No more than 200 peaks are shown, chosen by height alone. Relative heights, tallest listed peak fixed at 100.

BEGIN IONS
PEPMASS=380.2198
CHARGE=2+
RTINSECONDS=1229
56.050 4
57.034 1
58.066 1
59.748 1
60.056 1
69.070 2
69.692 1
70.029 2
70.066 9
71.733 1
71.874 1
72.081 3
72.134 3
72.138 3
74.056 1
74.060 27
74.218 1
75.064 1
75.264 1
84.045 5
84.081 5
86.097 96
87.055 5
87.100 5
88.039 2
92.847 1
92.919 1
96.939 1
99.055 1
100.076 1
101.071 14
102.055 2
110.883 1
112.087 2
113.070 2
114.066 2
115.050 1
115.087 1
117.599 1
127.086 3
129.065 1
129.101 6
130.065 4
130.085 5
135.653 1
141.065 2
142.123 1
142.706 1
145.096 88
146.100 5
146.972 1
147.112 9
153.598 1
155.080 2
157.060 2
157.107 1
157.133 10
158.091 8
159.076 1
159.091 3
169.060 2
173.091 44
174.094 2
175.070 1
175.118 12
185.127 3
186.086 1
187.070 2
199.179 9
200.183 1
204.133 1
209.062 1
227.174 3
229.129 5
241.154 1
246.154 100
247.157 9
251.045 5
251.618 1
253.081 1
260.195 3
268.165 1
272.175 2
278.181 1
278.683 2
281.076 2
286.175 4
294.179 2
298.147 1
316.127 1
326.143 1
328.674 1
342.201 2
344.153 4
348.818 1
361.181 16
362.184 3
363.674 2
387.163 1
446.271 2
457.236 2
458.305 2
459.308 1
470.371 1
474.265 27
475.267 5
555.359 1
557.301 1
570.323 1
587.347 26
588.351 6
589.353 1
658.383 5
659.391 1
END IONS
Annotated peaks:
* 175.118 = y1
* 246.154 = y2
* 361.181 = y3
* 474.265 = y4
* 587.347 = y5
* 294.179 = y5++
* 658.383 = y6
* 173.091 = b2
* 286.175 = b3
* 157.107 = y1-H2O
* 158.091 = y1-NH3
* 229.129 = y2-NH3
* 344.153 = y3-NH3
* 457.236 = y4-NH3
* 570.323 = y5-NH3
* 155.080 = b2-H2O
* 268.165 = b3-H2O
* 74.060 = a1
* 145.096 = a2
* 157.133 = internal AI-CO
* 159.076 = internal DA-CO
* 185.127 = internal AI
* 187.070 = internal DA
* 199.179 = internal IL-CO
* 227.174 = internal IL
* 342.201 = internal ILD
* 86.097 = L/I immonium
* 88.039 = D immonium
* 112.087 = R-NH3 immonium
* 75.064 = a1 M+1
* 87.100 = L/I immonium M+1
* 146.100 = a2 M+1
* 174.094 = b2 M+1
* 200.183 = internal IL-CO M+1
* 247.157 = y2 M+1
* 362.184 = y3 M+1
* 475.267 = y4 M+1
* 588.351 = y5 M+1
* 589.353 = y5 M+2
* 659.391 = y6 M+1
Proposed sequence: TAILDAR, 0.99
Mass error: -4.7 ppm
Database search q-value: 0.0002
Source protein: Sulfurtransferase (NITMOv2_3597, A0A0K2GGM9)
Location: 165-171
Organism: Nitrospira moscoviensis
Precursor neutral mass: 758.425 Da

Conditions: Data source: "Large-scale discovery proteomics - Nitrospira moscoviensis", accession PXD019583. Species sampled: Nitrospira moscoviensis. Conditions of this sample: run type: fraction series; strain: M-1; genome: NZ_CP011801.1; material: cells; medium: NOB mineral salts medium with nitrite; setting: membrane bioreactor, steady state; extract: soluble protein fraction, high pH reversed-phase fractionated; fraction: high pH fraction 2. Enzymatic digestion was performed using trypsin. MS/MS acquired on Q Exactive.